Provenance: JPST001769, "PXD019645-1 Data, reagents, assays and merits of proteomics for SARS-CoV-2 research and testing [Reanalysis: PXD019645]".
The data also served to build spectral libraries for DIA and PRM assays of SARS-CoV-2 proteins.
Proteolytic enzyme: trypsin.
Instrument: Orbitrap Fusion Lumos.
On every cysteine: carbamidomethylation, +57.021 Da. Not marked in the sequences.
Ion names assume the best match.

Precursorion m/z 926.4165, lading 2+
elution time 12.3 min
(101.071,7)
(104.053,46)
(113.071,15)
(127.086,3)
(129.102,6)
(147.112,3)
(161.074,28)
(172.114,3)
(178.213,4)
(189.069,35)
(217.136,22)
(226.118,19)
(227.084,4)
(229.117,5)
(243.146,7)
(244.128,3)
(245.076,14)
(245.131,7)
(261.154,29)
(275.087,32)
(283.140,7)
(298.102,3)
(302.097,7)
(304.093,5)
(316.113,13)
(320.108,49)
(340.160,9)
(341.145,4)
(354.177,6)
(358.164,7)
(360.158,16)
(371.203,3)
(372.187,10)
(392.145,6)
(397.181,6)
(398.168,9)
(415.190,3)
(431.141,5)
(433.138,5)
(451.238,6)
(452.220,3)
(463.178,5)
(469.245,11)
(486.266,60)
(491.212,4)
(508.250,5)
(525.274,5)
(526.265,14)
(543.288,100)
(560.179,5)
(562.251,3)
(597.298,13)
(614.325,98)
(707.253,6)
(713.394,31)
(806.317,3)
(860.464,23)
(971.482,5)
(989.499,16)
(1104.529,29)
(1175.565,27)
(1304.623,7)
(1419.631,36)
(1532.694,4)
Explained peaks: {"immonium Q": 101.071, "immonium M": 104.053, "y1-18": 129.102, "y1": 147.112, "a2": 161.074, "b2": 189.069, "MI-28 internal": 217.136, "PQ internal": 226.118, "ID internal": 229.117, "y2-18": 243.146, "y2-17": 244.128, "DE internal": 245.076, "MI internal": 245.131, "y2": 261.154, "GPQ internal": 283.140, "DEA-18 internal": 298.102, "b3-18": 302.097, "DEA internal": 316.113, "b3": 320.108, "PQN internal": 340.160, "AGPQ internal": 354.177, "MID internal": 360.158, "y3-18": 371.203, "y3-17": 372.187, "DEF internal": 392.145, "GPQN internal": 397.181, "DEAD internal": 431.141, "ADEF internal": 463.178, "y4-17": 469.245, "y4": 486.266, "DEFV internal": 491.212, "y5-17": 526.265, "y5": 543.288, "y6-17": 597.298, "y6": 614.325, "y7": 713.394, "y8": 860.464, "y9-18": 971.482, "y9": 989.499, "y10": 1104.529, "y11": 1175.565, "y12": 1304.623, "y13": 1419.631}
Interpretation: GMMIDEADEFVAGPQNK (0.99)
PTMs: none; Chemical formula: C78H122N20O28S2; Theoretical neutral mass: 1850.8179 Da; Precursor mass error: +0.3 ppm; Explained intensity: 86%; Backbone bonds with an ion: 14 of 16; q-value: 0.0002; Measured neutral mass: 1850.818 Da; Residues the ladder does not order: G1-M2, P14-Q15